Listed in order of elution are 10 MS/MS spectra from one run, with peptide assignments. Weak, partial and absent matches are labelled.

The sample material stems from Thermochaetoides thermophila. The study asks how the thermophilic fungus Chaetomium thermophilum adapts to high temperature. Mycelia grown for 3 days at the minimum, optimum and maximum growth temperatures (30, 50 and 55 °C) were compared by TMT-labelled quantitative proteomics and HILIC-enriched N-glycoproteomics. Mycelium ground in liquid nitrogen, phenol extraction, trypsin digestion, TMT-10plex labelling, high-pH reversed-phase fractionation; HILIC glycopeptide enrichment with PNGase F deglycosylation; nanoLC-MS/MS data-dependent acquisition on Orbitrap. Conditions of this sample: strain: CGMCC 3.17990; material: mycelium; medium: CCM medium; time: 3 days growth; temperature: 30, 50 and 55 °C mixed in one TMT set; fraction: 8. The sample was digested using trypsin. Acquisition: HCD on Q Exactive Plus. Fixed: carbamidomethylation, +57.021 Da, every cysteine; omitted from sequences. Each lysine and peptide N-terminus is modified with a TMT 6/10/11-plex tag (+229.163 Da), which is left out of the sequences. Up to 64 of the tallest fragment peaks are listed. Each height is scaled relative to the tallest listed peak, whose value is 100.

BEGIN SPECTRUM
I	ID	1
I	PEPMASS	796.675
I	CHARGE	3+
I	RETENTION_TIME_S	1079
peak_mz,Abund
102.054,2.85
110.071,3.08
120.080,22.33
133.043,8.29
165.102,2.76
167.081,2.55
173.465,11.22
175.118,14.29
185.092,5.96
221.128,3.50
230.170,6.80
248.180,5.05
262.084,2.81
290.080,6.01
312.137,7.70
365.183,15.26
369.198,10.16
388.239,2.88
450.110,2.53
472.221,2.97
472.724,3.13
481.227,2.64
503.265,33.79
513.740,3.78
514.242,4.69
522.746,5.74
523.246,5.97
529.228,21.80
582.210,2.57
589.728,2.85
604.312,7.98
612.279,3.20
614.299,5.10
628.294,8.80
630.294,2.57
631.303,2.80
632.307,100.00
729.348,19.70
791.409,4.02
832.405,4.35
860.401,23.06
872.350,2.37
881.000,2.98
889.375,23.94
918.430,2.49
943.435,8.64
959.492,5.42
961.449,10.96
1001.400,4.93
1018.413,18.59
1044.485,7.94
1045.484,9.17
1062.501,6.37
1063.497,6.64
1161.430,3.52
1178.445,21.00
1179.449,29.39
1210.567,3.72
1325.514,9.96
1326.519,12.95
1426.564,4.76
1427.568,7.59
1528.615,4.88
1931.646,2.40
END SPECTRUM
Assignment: SADEPMTTFCECTVCGHR at M+1 - high, 99%
Matched peaks: y1 (175.12); y3 (369.20); y4 (529.23); y5 (628.29); y7 (889.38); y8 (1018.41); y9 (1178.45); y9++ (589.73); y10 (1325.51); y11 (1426.56); b2 (388.24); b3 (503.27); b4 (632.31); b6 (860.40); b7 (961.45); b8 (1062.50); y7-NH3 (872.35); y9-NH3 (1161.43); b4-H2O (614.30); b7-H2O (943.44); b8-H2O (1044.49); a4 (604.31); a6 (832.41); internal-CT (262.08); internal-CE (290.08); internal-CEC (450.11); Imm-E (102.05); Imm-H (110.07); Imm-F (120.08); Imm-C(cam) (133.04); cleaved tag (230.17); b8-H2O isotope (1045.48); b8 isotope (1063.50); y9 isotope (1179.45); y10 isotope (1326.52); y11 isotope (1427.57)

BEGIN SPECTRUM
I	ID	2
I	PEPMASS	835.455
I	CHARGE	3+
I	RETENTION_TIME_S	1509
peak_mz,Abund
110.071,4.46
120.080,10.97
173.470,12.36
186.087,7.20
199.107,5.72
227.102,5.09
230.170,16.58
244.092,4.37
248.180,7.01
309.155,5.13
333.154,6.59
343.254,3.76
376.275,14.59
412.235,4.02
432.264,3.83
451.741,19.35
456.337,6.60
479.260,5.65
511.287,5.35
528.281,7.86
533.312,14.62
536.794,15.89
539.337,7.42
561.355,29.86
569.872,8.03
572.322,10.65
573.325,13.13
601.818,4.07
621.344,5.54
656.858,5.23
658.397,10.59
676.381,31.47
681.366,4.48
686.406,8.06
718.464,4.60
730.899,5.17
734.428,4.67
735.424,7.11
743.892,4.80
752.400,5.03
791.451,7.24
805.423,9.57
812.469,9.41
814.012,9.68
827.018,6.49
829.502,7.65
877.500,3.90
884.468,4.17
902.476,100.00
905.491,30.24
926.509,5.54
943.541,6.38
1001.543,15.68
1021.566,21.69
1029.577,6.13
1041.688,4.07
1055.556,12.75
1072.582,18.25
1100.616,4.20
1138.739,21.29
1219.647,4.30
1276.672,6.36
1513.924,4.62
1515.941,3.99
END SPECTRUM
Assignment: YEVIGNPPN[+0.9840]VAVPTHFYK - medium, 70%; YEVIGNPPNVAVPTHFYK at M+1 - very low, 20%
A deamidated peptide is hard to tell from a heavier isotope of the unmodified one.
Matched peaks (best match): y1 (376.28); y2 (539.34); y3 (686.41); y4++ (412.24); y6 (1021.57); y6++ (511.29); b3 (621.34); b4 (734.43); b5 (791.45); b6 (905.49); a6 (877.50); Imm-H (110.07); Imm-F (120.08); cleaved tag (230.17)

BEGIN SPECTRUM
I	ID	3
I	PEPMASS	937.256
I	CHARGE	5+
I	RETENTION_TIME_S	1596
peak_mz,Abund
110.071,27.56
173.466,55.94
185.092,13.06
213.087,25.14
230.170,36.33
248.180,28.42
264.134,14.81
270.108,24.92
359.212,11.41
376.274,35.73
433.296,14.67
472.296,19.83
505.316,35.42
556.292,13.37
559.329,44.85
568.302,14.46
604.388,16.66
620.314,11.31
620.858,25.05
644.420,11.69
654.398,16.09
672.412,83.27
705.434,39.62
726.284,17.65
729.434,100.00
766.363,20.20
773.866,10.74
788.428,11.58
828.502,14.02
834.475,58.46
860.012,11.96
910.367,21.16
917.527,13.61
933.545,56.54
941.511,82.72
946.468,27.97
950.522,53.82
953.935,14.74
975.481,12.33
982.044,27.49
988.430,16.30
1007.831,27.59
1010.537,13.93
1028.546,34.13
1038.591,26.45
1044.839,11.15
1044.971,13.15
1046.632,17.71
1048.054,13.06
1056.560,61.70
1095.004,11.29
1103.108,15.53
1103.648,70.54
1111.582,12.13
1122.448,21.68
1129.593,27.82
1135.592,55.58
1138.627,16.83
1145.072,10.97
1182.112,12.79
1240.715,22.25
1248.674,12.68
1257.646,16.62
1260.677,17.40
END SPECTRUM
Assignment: ELSLGPDSTQNCEPSPDFNGGHPDPNLTYAHGLVETVEK at M+2 - medium, 70%; ELSLGPDSTQNCEPSPDFN[+0.9840]GGHPDPNLTYAHGLVETVEK at M+1 - very low, 25%
A deamidated peptide is hard to tell from a heavier isotope of the unmodified one.
Matched peaks (best match): y1 (376.27); y2 (505.32); y3 (604.39); y4 (705.43); y5 (834.48); y6 (933.55); y7 (1046.63); y8 (1103.65); y9 (1240.72); y9++ (620.86); y12++ (788.43); y15++ (950.52); y17++ (1056.56); y20++ (1182.11); b1 (359.21); b2 (472.30); b3 (559.33); b4 (672.41); b5 (729.43); b7 (941.51); b8 (1028.55); b9 (1129.59); b10 (1257.65); y17-NH3++ (1048.05); b4-H2O (654.40); b8-H2O (1010.54); b9-H2O (1111.58); a4 (644.42); internal-PS (185.09); internal-PD (213.09); internal-GPD (270.11); Imm-H (110.07); cleaved tag (230.17)

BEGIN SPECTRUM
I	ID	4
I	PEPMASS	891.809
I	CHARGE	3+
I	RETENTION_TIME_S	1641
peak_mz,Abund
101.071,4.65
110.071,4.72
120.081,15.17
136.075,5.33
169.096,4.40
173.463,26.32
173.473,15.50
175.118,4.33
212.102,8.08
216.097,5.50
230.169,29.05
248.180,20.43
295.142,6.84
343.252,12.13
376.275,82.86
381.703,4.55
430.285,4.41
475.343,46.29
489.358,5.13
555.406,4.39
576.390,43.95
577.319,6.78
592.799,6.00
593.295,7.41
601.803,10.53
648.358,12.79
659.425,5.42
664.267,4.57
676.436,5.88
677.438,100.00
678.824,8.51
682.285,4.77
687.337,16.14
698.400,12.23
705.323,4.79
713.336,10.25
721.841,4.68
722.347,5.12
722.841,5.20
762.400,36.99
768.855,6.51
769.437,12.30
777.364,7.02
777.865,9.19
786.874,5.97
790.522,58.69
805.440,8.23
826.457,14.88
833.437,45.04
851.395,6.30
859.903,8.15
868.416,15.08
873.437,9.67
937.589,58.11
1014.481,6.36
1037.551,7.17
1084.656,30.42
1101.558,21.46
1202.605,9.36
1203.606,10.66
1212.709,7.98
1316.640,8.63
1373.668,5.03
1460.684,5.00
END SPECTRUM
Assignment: LSM[+15.9949]ANAGPNTNGSQFFITTVK at M+1 - high, 99%
Matched peaks: y1 (376.28); y2 (475.34); y3 (576.39); y4 (677.44); y5 (790.52); y6 (937.59); y7 (1084.66); y8 (1212.71); b1 (343.25); b2 (430.29); b3 (577.32); b4 (648.36); b5 (762.40); b6 (833.44); b9 (1101.56); b10 (1202.61); b11 (1316.64); b12 (1373.67); b13 (1460.68); y4-H2O (659.43); b5-CH4SO (698.40); b6-CH4SO (769.44); b7-CH4SO (826.46); b7-NH3 (873.44); b9-CH4SO (1037.55); a6 (805.44); internal-PN (212.10); internal-NT (216.10); internal-FF (295.14); Imm-Q (101.07); Imm-F (120.08); cleaved tag (230.17); b10 isotope (1203.61)

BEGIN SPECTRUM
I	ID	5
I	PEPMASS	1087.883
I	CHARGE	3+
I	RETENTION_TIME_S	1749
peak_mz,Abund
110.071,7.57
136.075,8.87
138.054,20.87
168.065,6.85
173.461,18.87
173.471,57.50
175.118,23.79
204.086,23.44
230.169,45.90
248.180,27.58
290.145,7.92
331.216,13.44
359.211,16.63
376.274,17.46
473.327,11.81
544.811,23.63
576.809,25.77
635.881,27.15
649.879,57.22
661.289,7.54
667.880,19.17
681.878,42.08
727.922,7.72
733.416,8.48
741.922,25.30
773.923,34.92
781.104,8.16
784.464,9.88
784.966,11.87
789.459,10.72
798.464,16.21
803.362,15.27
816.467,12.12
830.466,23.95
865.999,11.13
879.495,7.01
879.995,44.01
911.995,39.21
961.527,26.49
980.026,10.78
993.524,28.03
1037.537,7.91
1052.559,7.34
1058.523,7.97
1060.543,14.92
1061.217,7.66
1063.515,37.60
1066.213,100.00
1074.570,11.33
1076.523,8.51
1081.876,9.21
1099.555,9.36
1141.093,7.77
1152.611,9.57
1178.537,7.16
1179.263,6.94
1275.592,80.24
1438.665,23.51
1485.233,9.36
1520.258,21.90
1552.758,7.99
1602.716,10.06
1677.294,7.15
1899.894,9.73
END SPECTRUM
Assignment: EM[+15.9949]ASMKPLPSIYYPDFIAANQEDR at M+1 - medium, 65%; EMASM[+15.9949]KPLPSIYYPDFIAANQEDR at M+1 - very low, 30%
Localization is not certain.
Matched peaks (best match): y1 (175.12); y2 (290.15); y5 (661.29); y7 (803.36); y9 (1063.52); y10 (1178.54); y11 (1275.59); y12 (1438.67); b1 (359.21); b6 (1152.61); b6++ (576.81); b8++ (681.88); b10++ (773.92); b11++ (830.47); b12++ (912.00); b13++ (993.52); b15++ (1099.56); a1 (331.22); precursor-CH4SO+++ (1066.21); precursor-NH3+++ (1081.88); Imm-Y (136.08); cleaved tag (230.17)

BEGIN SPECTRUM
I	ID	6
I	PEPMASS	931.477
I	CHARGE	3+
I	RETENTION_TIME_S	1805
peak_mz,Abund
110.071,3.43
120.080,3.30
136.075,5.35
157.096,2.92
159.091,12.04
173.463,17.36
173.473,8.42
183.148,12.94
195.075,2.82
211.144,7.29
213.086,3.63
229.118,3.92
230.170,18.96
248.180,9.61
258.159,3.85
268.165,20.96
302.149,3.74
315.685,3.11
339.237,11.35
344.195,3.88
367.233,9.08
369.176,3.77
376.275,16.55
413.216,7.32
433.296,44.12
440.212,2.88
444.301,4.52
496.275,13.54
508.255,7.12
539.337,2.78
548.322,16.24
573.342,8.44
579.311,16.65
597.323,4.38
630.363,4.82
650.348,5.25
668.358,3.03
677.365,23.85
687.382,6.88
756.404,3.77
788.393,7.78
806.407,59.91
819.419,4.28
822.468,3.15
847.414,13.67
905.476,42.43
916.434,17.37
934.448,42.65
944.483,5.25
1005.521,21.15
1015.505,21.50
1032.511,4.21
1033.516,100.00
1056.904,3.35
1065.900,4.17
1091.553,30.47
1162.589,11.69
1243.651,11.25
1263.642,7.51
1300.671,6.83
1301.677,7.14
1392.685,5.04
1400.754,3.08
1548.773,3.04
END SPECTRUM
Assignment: TLEGGCSVPIGVETAWVEEDGK at M+1 - high, 99%
Matched peaks: y1 (376.28); y2 (433.30); y3 (548.32); y4 (677.37); y5 (806.41); y6 (905.48); y7 (1091.55); y8 (1162.59); y9 (1263.64); y10 (1392.69); y12 (1548.77); b2 (444.30); b3 (573.34); b4 (630.36); b5 (687.38); b6 (847.41); b7 (934.45); b8 (1033.52); b10 (1243.65); b11 (1300.67); y5-H2O (788.39); b7-H2O (916.43); b8-H2O (1015.51); a6 (819.42); a8 (1005.52); internal-GV (157.10); internal-PI-CO (183.15); internal-PI (211.14); internal-VE (229.12); internal-PIG (268.17); internal-VPIG (367.23); internal-PIGVE (496.28); internal-PIGVET (597.32); Imm-W (159.09); cleaved tag (230.17); b11 isotope (1301.68)

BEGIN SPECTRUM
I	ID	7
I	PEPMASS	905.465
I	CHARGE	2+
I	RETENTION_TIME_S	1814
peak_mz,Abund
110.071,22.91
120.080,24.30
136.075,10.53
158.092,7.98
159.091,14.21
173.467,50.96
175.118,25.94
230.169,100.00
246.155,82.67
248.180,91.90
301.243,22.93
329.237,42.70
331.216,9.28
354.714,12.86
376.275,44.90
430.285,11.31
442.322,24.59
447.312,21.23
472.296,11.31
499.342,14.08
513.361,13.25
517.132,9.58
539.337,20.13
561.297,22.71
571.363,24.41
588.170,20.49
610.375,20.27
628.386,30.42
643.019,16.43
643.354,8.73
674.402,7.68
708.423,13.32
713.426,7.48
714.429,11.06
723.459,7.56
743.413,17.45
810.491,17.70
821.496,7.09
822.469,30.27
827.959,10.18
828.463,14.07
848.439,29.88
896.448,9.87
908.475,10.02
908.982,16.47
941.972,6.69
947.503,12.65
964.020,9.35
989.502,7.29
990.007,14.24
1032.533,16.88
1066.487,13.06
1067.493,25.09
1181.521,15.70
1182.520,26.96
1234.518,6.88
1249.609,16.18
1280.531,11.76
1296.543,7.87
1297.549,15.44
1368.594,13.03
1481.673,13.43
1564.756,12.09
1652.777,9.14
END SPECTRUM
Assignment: VLADDFGWDVTDAR at M+1 - fairly high, 90%
Matched peaks: y1 (175.12); y2 (246.16); y5 (561.30); y9 (1066.49); y10 (1181.52); y11 (1296.54); b1 (329.24); b2 (442.32); b3 (513.36); b4 (628.39); b5 (743.41); b7 (947.50); y1-NH3 (158.09); b4-H2O (610.38); a1 (301.24); precursor-NH3++ (896.45); Imm-F (120.08); Imm-W (159.09); cleaved tag (230.17); y9 isotope (1067.49); y10 isotope (1182.52); y11 isotope (1297.55)

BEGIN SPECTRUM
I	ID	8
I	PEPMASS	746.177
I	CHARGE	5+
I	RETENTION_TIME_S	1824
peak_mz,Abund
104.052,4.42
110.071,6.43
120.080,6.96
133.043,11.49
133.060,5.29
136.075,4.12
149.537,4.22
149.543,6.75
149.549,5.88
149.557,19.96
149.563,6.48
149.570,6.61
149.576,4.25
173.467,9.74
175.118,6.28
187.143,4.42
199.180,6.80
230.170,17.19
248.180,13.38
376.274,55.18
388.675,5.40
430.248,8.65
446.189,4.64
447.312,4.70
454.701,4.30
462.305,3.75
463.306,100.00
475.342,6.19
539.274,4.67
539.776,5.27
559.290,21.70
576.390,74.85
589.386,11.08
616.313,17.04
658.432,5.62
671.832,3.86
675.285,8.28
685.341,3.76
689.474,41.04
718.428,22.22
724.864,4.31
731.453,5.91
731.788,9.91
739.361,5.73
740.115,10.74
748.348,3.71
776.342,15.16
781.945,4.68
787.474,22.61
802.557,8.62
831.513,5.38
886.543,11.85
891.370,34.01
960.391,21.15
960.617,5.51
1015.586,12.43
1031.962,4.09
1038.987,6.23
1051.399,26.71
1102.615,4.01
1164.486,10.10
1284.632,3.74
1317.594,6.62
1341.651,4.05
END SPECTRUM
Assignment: EAEGCDCLQGFQITHSLGGGTGAGMGTLLISK at M+3 - fairly high, 90%
Matched peaks: y1 (376.27); y2 (463.31); y3 (576.39); y4 (689.47); y5 (802.56); y7 (960.62); b2 (430.25); b3 (559.29); b4 (616.31); b5 (776.34); b6 (891.37); b7 (1051.40); b8 (1164.49); b16++ (1031.96); a5 (748.35); Imm-M (104.05); Imm-H (110.07); Imm-F (120.08); Imm-C(cam) (133.04); cleaved tag (230.17)

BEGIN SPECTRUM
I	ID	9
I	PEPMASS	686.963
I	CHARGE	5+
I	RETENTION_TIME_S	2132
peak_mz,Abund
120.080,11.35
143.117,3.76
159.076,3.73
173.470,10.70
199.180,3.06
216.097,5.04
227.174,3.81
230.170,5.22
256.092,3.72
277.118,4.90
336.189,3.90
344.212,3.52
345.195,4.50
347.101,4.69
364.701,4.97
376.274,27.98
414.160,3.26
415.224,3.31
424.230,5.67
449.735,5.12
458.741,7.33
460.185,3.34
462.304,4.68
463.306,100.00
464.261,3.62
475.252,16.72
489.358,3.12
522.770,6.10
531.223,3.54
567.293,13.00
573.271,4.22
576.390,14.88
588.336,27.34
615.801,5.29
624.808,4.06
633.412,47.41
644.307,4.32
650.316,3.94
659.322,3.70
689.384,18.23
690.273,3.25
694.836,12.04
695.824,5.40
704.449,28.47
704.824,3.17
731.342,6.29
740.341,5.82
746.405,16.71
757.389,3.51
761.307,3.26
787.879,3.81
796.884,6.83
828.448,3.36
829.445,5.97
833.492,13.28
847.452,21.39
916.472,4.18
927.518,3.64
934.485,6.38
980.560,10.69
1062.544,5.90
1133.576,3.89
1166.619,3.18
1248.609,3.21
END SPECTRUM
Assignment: NM[+15.9949]ITGTSQADCAILIIASGTGEFEAGISK at M+1 - fairly high, 85%; N[+0.9840]M[+15.9949]ITGTSQADCAILIIASGTGEFEAGISK - very low, 5%
A deamidated peptide is hard to tell from a heavier isotope of the unmodified one.
Matched peaks (best match): y1 (376.27); y2 (463.31); y3 (576.39); y4 (633.41); y5 (704.45); y6 (833.49); y7 (980.56); y9 (1166.62); b1 (344.21); internal-TG (159.08); internal-IL-CO (199.18); internal-SQ (216.10); internal-IL (227.17); internal-EF (277.12); internal-ADC (347.10); internal-DCAI (460.19); Imm-F (120.08); cleaved tag (230.17)

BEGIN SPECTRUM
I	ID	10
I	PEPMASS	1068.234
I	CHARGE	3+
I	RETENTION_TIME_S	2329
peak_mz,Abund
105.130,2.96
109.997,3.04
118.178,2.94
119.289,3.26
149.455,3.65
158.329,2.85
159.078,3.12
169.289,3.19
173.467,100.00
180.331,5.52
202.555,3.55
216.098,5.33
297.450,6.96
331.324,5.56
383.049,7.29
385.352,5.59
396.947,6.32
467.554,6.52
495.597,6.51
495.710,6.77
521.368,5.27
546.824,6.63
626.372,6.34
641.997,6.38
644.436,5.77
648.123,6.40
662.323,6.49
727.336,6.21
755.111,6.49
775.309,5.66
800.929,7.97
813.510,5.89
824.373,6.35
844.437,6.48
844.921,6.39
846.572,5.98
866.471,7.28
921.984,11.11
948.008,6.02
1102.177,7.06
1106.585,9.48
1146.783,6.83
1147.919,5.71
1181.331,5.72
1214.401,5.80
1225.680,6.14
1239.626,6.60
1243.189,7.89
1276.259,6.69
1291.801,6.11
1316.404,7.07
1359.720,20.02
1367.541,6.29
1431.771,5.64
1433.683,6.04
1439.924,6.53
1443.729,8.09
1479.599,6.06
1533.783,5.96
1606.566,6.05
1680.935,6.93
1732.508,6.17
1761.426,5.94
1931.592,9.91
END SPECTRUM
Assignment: KSEIFSTFSDNQPGVLIQVYEGER at M+1 - low, 60%
Matched peaks: y9 (1106.59); y12 (1359.72); b7++ (626.37); b10++ (800.93); b12++ (921.98); b18++ (1225.68)